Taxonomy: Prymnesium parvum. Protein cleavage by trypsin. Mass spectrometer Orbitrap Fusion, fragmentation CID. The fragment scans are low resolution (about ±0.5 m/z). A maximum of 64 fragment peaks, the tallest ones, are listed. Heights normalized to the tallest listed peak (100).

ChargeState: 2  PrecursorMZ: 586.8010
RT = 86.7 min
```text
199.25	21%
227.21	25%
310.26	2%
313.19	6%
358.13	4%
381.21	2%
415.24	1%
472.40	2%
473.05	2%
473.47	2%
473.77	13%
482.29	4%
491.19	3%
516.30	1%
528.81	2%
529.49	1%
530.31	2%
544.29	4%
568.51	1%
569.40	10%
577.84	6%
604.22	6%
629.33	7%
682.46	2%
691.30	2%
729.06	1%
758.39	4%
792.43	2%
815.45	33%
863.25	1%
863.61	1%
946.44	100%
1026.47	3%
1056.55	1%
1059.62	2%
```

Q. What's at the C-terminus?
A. It is lysine (K).

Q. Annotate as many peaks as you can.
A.
mz,ion
310.26,y2 +YK
381.21,y3 +A
482.29,y4 +T
629.33,y5 +F
758.39,y6 +E
815.45,y7 +G
946.44,y8 +M
473.77,y8(2+)
1059.62,y9 +L
530.31,y9(2+)
227.21,b2 +LL
358.13,b3 +M
415.24,b4 +G
544.29,b5 +E
691.30,b6 +F
792.43,b7 +T
1026.47,b9 +AY
199.25,a2
577.84,precursor-H2O(2+)

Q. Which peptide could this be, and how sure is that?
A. LLMGEFTAYK
Chance of being right: 99%
Close rivals: none

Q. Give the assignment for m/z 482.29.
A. m/z 482.29 is due to y4, that is, the last 4 residues (TAYK), charge 1+.

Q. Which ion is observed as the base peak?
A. m/z 946.44, ion y8, the last 8 residues (MGEFTAYK), charge 1+.

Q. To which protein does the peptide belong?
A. Uncharacterized protein (AB1Y20_004999, A0AB34J3E7), residues 313 to 322.